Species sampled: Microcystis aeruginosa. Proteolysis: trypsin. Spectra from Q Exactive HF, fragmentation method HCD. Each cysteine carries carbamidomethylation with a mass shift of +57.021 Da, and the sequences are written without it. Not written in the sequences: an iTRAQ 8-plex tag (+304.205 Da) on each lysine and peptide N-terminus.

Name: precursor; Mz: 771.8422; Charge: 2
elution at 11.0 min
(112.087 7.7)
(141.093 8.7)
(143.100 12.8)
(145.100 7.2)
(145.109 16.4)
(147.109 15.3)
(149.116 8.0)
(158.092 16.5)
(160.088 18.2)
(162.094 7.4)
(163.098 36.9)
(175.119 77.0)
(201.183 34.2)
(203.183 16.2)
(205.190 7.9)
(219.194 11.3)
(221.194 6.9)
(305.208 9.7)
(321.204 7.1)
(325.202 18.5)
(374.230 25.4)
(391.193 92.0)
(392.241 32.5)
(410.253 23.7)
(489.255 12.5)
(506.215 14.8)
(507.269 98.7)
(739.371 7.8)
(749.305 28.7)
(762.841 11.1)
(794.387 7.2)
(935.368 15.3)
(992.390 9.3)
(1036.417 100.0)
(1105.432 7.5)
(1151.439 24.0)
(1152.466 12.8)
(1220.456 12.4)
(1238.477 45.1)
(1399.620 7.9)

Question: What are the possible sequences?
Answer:
  SN[+0.9840]TGEGGEDSER 99%

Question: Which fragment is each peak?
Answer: y1 at 175.119 | y3 at 391.193 | y4 at 506.215 | y7 at 749.305 | y9 at 935.368 | y10 at 1036.417 | y11 at 1151.439 | b1 at 392.241 | b2 at 507.269 | b5 at 794.387 | y1-17 at 158.092 | b2-18 at 489.255 | precursor-18^2 at 762.841 | imm R-17 at 112.087

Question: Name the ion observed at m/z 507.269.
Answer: What appears at m/z 507.269 is b2, namely the first 2 residues (SN), charge 1+.